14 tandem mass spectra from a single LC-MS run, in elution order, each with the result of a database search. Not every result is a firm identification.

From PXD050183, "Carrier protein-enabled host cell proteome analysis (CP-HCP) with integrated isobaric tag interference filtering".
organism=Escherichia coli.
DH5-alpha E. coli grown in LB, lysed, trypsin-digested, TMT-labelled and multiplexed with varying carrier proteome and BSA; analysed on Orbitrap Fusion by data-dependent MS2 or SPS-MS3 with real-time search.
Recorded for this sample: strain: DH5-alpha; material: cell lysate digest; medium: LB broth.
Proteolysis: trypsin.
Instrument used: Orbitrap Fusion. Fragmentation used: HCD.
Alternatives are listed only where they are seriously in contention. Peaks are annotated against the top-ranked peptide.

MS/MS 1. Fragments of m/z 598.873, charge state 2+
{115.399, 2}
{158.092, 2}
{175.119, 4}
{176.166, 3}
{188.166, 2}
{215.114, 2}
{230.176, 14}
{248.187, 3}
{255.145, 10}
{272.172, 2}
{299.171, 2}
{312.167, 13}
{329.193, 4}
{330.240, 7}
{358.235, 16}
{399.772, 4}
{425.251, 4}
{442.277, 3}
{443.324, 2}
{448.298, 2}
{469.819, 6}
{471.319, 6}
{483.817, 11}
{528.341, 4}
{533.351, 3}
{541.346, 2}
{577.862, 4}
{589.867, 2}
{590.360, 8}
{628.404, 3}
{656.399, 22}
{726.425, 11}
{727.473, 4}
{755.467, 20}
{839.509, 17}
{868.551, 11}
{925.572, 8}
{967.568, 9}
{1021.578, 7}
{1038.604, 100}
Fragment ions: [(175.119, "y1"), (272.172, "y2"), (329.193, "y3"), (442.277, "y4"), (541.346, "y5"), (726.425, "y7"), (839.509, "y8"), (358.235, "b1"), (471.319, "b2"), (528.341, "b3"), (656.399, "b4"), (755.467, "b5"), (868.551, "b6"), (925.572, "b7"), (158.092, "y1-17"), (255.145, "y2-17"), (312.167, "y3-17"), (425.251, "y4-17"), (330.240, "a1"), (443.324, "a2"), (628.404, "a4"), (727.473, "a5"), (589.867, "precursor-18^2"), (590.360, "precursor-17^2"), (299.171, "internal LGQ")]
ID: [TMT6plex]-QLGQVLGPR
Confidence: 99%
Next best: none
Protein's organism: Escherichia coli
Measured neutral mass: 1195.731 Da
Order not shown by the fragments: none

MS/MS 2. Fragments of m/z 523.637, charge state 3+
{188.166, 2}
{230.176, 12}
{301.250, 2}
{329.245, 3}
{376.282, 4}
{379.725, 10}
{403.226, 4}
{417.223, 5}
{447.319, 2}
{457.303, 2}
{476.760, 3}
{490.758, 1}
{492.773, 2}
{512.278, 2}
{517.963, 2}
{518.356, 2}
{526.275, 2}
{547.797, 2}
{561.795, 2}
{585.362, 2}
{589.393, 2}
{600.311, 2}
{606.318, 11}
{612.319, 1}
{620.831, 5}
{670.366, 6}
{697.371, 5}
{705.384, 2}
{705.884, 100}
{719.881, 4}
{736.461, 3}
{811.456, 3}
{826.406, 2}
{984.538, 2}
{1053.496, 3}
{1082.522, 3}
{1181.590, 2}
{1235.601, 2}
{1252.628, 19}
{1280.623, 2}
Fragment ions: [(376.282, "y1"), (447.319, "y2"), (518.356, "y3"), (589.393, "y4"), (736.461, "y5"), (984.538, "y7"), (492.773, "y7^2"), (620.831, "y9^2"), (329.245, "b1"), (457.303, "b2"), (585.362, "b3"), (547.797, "y8-18^2"), (612.319, "y9-17^2"), (301.250, "a1"), (517.963, "precursor-17^3")]
ID: [TMT6plex]-VQQPEFAAAK[TMT6plex] + a sodium ion in place of a proton (+21.982 Da) (site open)
Confidence: 40%
Next best: none
Measured neutral mass: 1567.889 Da

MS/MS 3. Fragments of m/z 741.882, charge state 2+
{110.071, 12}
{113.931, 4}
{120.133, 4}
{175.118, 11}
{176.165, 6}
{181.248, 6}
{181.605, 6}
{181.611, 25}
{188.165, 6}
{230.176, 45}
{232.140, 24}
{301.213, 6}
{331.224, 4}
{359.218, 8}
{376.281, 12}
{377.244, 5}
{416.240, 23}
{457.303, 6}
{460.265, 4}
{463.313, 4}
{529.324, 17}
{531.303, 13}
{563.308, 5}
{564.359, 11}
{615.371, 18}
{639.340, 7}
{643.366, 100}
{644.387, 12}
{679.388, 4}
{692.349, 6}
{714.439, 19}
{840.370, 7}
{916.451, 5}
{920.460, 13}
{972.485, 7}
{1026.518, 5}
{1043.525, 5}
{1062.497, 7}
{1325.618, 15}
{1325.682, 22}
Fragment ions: [(175.118, "y1"), (232.140, "y2"), (359.218, "b1"), (460.265, "b2"), (531.303, "b3"), (644.387, "b4"), (331.224, "a1")]
ID: [TMT6plex]-ETALPYMTDGR
Confidence: 85%
Next best: none
Protein's organism: Escherichia coli
Measured neutral mass: 1481.749 Da
Order not shown by the fragments: P5-D9

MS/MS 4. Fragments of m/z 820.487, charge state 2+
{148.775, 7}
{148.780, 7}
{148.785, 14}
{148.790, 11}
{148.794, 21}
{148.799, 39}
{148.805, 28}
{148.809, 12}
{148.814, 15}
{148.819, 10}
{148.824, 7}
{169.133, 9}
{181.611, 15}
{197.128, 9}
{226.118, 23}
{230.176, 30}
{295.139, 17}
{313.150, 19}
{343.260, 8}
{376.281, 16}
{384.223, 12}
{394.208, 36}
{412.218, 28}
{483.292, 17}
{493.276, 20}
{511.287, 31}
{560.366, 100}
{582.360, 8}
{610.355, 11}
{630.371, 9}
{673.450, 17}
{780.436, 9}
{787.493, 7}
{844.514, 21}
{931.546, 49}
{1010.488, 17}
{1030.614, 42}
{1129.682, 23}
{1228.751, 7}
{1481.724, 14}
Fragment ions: [(376.281, "y1"), (560.366, "y3"), (673.450, "y4"), (787.493, "y5"), (844.514, "y6"), (931.546, "y7"), (1030.614, "y8"), (1129.682, "y9"), (1228.751, "y10"), (197.128, "b2"), (412.218, "b5"), (511.287, "b6"), (610.355, "b7"), (394.208, "b5-18"), (493.276, "b6-18"), (169.133, "a2"), (384.223, "a5"), (483.292, "a6"), (582.360, "a7"), (226.118, "internal PAG"), (313.150, "internal PAGS")]
ID: VPAGSVVVSGNLPSK[TMT6plex]
Confidence: 99%
Next best: none
Protein's organism: Escherichia coli
Measured neutral mass: 1638.959 Da
Order not shown by the fragments: V1-P2, A3-S5, P13-S14

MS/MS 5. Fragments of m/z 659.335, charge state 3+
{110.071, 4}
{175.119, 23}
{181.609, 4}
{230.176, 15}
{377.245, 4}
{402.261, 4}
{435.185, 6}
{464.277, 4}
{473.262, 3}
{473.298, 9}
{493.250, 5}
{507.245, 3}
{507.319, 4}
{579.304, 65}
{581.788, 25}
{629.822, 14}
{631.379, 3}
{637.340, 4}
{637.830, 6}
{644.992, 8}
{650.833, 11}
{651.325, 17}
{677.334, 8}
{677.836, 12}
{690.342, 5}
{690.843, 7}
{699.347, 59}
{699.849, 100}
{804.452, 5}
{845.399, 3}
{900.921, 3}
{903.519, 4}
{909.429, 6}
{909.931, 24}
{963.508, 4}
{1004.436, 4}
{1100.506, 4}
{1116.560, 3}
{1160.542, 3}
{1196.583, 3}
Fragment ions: [(175.119, "y1"), (963.508, "y9"), (1100.506, "y10"), (650.833, "y12^2"), (699.347, "y13^2"), (377.245, "b1"), (464.277, "b2"), (579.304, "b3"), (473.262, "y9-18^2"), (690.342, "y13-18^2"), (690.843, "y13-17^2"), (435.185, "internal PTVD[Cation:Na]"), (699.849, "y13^2+i")]
ID: [TMT6plex]-FSDPTVDETTGSVTLR + a sodium ion in place of a proton (+21.982 Da) (site open)
Confidence: 40%
Next best: none
Measured neutral mass: 1974.983 Da

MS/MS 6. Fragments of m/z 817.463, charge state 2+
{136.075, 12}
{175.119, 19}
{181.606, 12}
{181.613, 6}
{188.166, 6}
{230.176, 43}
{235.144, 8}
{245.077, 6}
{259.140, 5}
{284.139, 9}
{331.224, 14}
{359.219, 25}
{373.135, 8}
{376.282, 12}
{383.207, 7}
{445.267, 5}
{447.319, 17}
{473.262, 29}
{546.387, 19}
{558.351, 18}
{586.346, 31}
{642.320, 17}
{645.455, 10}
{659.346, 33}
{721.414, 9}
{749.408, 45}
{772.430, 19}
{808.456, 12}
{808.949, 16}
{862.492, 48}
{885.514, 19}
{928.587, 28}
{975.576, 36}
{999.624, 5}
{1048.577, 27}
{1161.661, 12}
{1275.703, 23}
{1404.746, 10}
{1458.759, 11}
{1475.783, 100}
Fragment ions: [(175.119, "y1"), (659.346, "y6"), (772.430, "y7"), (885.514, "y8"), (1048.577, "y9"), (1161.661, "y10"), (1275.703, "y11"), (749.408, "b4"), (862.492, "b5"), (975.576, "b6"), (259.140, "y2-17"), (642.320, "y6-17"), (808.456, "precursor-18^2"), (808.949, "precursor-17^2"), (136.075, "Y immonium")]
ID: [TMT6plex]-ENLYILPASQTR
Confidence: 99%
Next best: none
Protein's organism: Escherichia coli
Measured neutral mass: 1632.911 Da
Order not shown by the fragments: P7-T11

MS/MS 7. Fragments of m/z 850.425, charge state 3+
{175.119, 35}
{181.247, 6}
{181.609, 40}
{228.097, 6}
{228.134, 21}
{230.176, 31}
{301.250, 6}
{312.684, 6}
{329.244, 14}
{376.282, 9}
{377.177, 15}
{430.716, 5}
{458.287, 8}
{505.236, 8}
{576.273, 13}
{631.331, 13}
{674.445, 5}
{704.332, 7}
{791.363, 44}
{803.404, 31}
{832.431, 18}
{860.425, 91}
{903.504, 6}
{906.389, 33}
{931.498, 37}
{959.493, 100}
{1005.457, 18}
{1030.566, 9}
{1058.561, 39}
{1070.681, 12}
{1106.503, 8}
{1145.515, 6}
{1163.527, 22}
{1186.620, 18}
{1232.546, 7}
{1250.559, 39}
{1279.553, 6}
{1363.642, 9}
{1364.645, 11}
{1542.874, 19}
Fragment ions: [(175.119, "y1"), (377.177, "y3"), (505.236, "y4"), (576.273, "y5"), (704.332, "y6"), (791.363, "y7"), (906.389, "y8"), (1005.457, "y9"), (1106.503, "y10"), (1163.527, "y11"), (1250.559, "y12"), (1363.642, "y13"), (803.404, "b5"), (860.425, "b6"), (959.493, "b7"), (1058.561, "b8"), (1186.620, "b9"), (1145.515, "y11-18"), (1232.546, "y12-18"), (931.498, "a7"), (1030.566, "a8"), (228.134, "internal VQ"), (1364.645, "y13+i")]
ID: [TMT6plex]-VET[Formyl]TDGVVQLSGTVDSQAQSDR
Confidence: 45%
Next best: [TMT6plex]-VETT[Formyl]DGVVQLSGTVDSQAQSDR (45%)
Same sequence; the site is what is uncertain.
Protein's organism: Escherichia coli
Measured neutral mass: 2548.253 Da

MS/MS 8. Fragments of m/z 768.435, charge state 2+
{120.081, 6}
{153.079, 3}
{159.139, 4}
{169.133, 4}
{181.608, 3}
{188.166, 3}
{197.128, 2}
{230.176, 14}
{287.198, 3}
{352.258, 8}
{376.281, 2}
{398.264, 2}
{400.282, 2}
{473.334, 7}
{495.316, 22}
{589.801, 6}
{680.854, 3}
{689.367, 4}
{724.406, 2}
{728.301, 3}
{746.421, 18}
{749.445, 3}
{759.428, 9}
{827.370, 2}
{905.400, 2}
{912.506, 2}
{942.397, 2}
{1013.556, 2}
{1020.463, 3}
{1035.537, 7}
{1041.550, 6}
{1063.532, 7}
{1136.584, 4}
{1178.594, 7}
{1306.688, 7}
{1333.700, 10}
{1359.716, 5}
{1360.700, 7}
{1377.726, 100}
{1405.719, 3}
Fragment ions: [(376.281, "y1"), (473.334, "y2"), (1035.537, "y6"), (1136.584, "y7"), (287.198, "b1"), (400.282, "b2"), (749.445, "b5"), (912.506, "b6"), (1063.532, "b7"), (759.428, "precursor-18^2"), (120.081, "F immonium")]
ID: [TMT6plex]-GLTFTYEPK[TMT6plex], carrying a sodium ion in place of a proton (+21.982 Da) at an undetermined site
Confidence: 75%
Next best: none
Measured neutral mass: 1534.855 Da

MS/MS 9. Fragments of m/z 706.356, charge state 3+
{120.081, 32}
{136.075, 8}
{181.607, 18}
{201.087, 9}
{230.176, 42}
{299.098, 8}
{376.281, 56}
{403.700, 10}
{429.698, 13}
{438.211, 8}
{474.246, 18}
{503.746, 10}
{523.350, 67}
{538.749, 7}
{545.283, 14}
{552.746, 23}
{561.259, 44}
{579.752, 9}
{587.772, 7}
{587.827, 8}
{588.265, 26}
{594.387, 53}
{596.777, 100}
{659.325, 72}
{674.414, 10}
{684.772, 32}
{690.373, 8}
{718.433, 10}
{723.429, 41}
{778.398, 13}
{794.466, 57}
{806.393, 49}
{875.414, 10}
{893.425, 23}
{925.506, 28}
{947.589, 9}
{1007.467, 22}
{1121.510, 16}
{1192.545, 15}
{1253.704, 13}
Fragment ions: [(376.281, "y1"), (523.350, "y2"), (594.387, "y3"), (723.429, "y4"), (794.466, "y5"), (925.506, "y6"), (474.246, "b2"), (545.283, "b3"), (659.325, "b4"), (806.393, "b5"), (893.425, "b6"), (1007.467, "b7"), (1121.510, "b8"), (1192.545, "b9"), (875.414, "b6-18"), (778.398, "a5"), (201.087, "internal AE"), (120.081, "F immonium")]
ID: [TMT6plex]-EDANFSNNAMAEAFK[TMT6plex]
Confidence: 99%
Next best: none
Protein's organism: Escherichia coli
Measured neutral mass: 2116.046 Da
Order not shown by the fragments: E1-D2

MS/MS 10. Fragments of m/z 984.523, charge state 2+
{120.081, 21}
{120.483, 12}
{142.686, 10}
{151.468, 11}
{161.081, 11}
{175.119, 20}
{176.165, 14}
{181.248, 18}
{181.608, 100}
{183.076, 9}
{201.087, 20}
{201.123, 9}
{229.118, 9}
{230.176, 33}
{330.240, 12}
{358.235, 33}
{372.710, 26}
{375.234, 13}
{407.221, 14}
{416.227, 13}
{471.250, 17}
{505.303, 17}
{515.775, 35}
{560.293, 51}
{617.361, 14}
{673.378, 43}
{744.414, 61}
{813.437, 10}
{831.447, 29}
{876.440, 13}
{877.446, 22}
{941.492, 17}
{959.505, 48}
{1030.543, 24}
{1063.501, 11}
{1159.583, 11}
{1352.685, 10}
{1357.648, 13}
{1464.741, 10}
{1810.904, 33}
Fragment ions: [(175.119, "y1"), (375.234, "y3"), (617.361, "y5"), (876.440, "y8"), (505.303, "b2"), (120.081, "F immonium"), (877.446, "y8+i")]
ID: [TMT6plex]-QFTTVVADSGDIESIR picked at isotope +1
Confidence: 90%
Next best: none
Protein's organism: Escherichia coli
Measured neutral mass: 1967.031 Da (M+1 peak)
Order not shown by the fragments: Q1-F2, T3-D8, S9-D11, I12-E13, S14-I15

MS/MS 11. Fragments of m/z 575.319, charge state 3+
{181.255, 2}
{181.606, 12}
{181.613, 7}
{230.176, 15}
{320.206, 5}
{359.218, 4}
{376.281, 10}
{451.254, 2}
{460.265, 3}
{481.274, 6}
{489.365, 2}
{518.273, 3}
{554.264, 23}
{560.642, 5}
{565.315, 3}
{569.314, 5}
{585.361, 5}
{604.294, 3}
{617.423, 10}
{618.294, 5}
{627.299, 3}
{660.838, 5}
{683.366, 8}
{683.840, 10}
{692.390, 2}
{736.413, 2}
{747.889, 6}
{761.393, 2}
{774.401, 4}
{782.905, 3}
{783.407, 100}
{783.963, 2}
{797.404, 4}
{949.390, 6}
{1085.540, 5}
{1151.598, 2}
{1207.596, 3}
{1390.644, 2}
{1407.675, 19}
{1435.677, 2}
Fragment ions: [(376.281, "y1"), (489.365, "y2"), (617.423, "y3"), (451.254, "y5^2"), (1151.598, "y7"), (683.366, "y9^2"), (359.218, "b1"), (460.265, "b2"), (736.413, "b4"), (569.314, "precursor-18^3")]
ID: [TMT6plex]-ETLYSFDQLK[TMT6plex] with a sodium ion in place of a proton (+21.982 Da) (unlocalised)
Confidence: 90%
Next best: none
Protein's organism: Escherichia coli
Measured neutral mass: 1722.935 Da

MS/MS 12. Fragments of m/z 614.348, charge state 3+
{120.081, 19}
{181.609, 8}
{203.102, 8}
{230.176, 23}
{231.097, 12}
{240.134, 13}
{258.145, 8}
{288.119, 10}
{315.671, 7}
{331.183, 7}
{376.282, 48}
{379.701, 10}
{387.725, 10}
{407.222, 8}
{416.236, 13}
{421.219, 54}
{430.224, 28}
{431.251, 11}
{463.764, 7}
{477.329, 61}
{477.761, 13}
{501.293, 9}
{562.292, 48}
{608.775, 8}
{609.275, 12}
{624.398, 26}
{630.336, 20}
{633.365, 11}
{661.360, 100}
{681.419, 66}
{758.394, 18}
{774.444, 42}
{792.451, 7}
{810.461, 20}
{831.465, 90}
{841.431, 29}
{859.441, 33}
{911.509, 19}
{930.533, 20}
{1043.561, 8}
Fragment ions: [(376.282, "y1"), (477.329, "y2"), (624.398, "y3"), (681.419, "y4"), (810.461, "y5"), (911.509, "y6"), (431.251, "b2"), (562.292, "b3"), (661.360, "b4"), (774.444, "b5"), (831.465, "b6"), (930.533, "b7"), (792.451, "y5-18"), (633.365, "a4"), (203.102, "internal TE-28"), (231.097, "internal TE"), (240.134, "internal GVT-18"), (258.145, "internal GVT"), (288.119, "internal TEG"), (120.081, "F immonium")]
ID: [TMT6plex]-NSMVIGVTEGFTK[TMT6plex]
Confidence: 99%
Next best: none
Protein's organism: Escherichia coli
Measured neutral mass: 1840.022 Da
Order not shown by the fragments: N1-S2

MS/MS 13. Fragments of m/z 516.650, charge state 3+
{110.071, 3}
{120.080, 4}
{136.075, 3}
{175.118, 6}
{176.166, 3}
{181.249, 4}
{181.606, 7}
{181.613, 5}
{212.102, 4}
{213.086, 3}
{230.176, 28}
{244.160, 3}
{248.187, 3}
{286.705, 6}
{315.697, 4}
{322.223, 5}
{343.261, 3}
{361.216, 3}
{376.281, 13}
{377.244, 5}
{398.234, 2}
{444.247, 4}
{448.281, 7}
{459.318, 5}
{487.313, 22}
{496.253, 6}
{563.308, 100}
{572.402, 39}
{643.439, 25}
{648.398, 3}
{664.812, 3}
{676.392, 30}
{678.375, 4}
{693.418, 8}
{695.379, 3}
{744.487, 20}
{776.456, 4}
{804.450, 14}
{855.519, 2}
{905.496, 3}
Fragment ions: [(376.281, "y1"), (459.318, "y2"), (572.402, "y3"), (286.705, "y3^2"), (643.439, "y4"), (322.223, "y4^2"), (744.487, "y5"), (377.244, "b1"), (448.281, "b2"), (563.308, "b3"), (676.392, "b4"), (804.450, "b5"), (905.496, "b6"), (855.519, "y6-17"), (648.398, "a4"), (776.456, "a5"), (120.080, "F immonium")]
ID: [TMT6plex]-FADLQTALT[Dehydrated]K[TMT6plex]
Confidence: 90%
Next best: none
Protein's organism: Escherichia coli
Measured neutral mass: 1546.928 Da
Order not shown by the fragments: none

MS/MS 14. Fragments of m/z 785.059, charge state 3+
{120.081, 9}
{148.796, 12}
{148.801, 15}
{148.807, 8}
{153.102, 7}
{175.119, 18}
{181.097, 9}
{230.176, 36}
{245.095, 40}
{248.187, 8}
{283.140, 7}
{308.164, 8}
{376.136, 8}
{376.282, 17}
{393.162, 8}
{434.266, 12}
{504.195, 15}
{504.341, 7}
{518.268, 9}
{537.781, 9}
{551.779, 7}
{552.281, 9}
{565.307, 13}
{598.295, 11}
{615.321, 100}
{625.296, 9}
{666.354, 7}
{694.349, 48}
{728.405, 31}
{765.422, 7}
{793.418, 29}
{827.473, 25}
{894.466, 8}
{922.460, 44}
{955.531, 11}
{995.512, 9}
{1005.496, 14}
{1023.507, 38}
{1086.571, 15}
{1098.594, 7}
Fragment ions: [(175.119, "y1"), (518.268, "y6"), (615.321, "y7"), (308.164, "y7^2"), (728.405, "y8"), (827.473, "y9"), (955.531, "y10"), (1086.571, "y11"), (694.349, "b4"), (793.418, "b5"), (922.460, "b6"), (1023.507, "b7"), (598.295, "y7-17"), (1005.496, "b7-18"), (995.512, "a7"), (245.095, "internal PM[Oxidation]"), (283.140, "internal PGGA"), (376.136, "internal PM[Oxidation]M"), (504.195, "internal PM[Oxidation]MQ"), (120.081, "F immonium")]
ID: [TMT6plex]-GFMEVETPM[Oxidation]MQVIPGGASAR
Confidence: 95%
Next best: none
Protein's organism: Escherichia coli
Measured neutral mass: 2352.155 Da
Order not shown by the fragments: G1-E4, P8-M9, G15-A19